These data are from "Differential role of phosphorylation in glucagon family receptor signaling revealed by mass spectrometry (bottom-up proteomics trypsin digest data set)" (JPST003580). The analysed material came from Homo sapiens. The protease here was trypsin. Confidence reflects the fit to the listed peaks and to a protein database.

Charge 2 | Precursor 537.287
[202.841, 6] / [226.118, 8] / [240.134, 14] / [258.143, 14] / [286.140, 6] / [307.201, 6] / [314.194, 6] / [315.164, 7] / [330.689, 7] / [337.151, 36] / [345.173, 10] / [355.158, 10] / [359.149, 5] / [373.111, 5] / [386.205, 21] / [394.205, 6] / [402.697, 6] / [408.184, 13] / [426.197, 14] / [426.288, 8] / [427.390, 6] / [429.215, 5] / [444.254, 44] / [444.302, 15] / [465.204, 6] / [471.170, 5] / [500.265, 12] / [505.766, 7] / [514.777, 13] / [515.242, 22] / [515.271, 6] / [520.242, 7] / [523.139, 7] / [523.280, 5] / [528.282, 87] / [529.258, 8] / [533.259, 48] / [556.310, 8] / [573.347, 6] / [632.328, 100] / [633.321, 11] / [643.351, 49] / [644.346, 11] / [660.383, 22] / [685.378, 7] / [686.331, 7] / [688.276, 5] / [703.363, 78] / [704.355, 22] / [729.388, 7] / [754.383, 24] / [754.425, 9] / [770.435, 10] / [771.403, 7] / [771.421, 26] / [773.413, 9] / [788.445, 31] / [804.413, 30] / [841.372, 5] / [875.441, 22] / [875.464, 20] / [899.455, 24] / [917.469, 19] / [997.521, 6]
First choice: (+57.02)-EVQSEIRR
Estimated confidence: 70%
Competing matches: E(+57.02)VQSEIRR, probability 20%
The fragments leave the site open.
Measured neutral mass: 1072.559 Da
Peak identities for the leading candidate:
  258.143 a2
  286.140 b2
  314.194 y2-NH3
  315.164 internal-VQS
  330.689 y5++
  386.205 a3
  444.254 y7++
  444.302 y3
  528.282 parent-H2O++
  556.310 y4-NH3
  573.347 y4
  643.351 y5-NH3
  660.383 y5
  770.435 y6-H2O
  771.403 y6-NH3
  788.445 y6
  899.455 b7